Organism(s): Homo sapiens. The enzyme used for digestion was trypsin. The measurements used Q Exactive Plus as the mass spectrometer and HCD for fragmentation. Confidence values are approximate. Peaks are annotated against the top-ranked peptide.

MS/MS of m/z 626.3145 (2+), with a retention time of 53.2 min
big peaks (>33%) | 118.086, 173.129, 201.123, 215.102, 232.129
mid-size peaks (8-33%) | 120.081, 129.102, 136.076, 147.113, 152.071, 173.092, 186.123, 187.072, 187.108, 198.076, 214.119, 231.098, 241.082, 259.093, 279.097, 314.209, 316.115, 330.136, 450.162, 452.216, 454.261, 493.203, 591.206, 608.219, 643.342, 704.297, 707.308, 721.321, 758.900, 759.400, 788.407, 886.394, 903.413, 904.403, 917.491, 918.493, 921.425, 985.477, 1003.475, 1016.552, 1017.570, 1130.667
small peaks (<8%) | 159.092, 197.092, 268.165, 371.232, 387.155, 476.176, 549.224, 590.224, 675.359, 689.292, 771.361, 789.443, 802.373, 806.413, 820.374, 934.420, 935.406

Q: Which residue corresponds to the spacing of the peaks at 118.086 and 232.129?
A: Gap of 114.043 observed, consistent with residue mass 114.043 for asparagine (N).

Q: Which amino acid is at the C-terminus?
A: V = valine.

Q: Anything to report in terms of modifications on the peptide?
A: No, nothing to report.

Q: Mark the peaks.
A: 118.086 is y1, 136.076 is imm. Y, 173.129 is a2, 201.123 is b2, 214.119 is y2-H2O, 215.102 is y2-NH3, 232.129 is y2, 279.097 is int YD, 314.209 is b3, 371.232 is b4, 450.162 is int GNYD, 454.261 is b5-H2O, 643.342 is b7, 788.407 is b8-H2O, 806.413 is b8, 903.413 is b9-H2O, 904.403 is b9-NH3, 921.425 is b9, 1003.475 is b10-NH3

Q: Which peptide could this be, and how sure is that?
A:
* SLLGTGNYDVNV - high

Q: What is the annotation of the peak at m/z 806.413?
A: The peak at m/z 806.413 is assigned to b8, which represents the first 8 residues (SLLGTGNY), charge 1+.